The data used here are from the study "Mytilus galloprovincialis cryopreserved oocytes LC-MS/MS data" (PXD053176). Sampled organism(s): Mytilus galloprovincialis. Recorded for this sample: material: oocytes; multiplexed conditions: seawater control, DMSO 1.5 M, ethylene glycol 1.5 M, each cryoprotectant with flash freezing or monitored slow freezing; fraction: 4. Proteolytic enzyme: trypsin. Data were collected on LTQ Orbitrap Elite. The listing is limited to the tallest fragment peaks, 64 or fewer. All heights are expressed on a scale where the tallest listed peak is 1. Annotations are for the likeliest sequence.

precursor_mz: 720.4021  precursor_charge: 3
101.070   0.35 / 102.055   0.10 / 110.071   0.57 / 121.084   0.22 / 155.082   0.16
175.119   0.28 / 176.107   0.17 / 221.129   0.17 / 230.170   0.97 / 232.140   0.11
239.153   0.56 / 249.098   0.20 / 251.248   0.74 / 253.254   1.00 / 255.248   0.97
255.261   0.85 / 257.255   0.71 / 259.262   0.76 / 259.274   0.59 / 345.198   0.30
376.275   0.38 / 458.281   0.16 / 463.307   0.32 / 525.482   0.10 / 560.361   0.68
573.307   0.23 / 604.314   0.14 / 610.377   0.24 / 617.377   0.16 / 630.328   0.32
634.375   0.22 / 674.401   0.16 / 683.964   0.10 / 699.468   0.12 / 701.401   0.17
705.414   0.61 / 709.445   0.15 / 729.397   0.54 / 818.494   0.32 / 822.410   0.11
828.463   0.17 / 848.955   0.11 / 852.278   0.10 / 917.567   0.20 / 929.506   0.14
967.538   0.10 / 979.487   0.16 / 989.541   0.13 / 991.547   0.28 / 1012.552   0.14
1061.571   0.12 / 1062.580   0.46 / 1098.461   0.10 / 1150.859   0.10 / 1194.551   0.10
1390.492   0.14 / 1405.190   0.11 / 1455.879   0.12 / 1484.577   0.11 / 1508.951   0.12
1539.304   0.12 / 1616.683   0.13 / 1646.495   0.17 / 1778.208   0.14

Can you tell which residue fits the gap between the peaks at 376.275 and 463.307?
The separation is 87.032, consistent with serine (S) at residue mass 87.032.

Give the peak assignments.
376.275 [y1 +K[+229.1629]] | 463.307 [y2 +S] | 560.361 [y3 +P] | 674.401 [y4 +N] | 345.198 [b1 +[+229.1629]-D] | 458.281 [b2 +I] | 573.307 [b3 +N[+0.9840]] | 630.328 [b4 +G] | 729.397 [b5 +V] | 828.463 [b6 +V] | 929.506 [b7 +T] | 1012.552 [b8-H2O] | 701.401 [a5] | 230.170 [whole tag]

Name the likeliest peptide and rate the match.
1. [+229.1629]-DIN[+0.9840]GVVTTIGPSTNPSK[+229.1629] (prob. 99%)

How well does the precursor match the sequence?
The theoretical m/z is 720.4035, which gives an error of -2.0 ppm.

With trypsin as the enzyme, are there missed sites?
None present.

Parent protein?
Hemicentin (MGAL_10B047027, A0A8B6FU41), residues 68 to 84.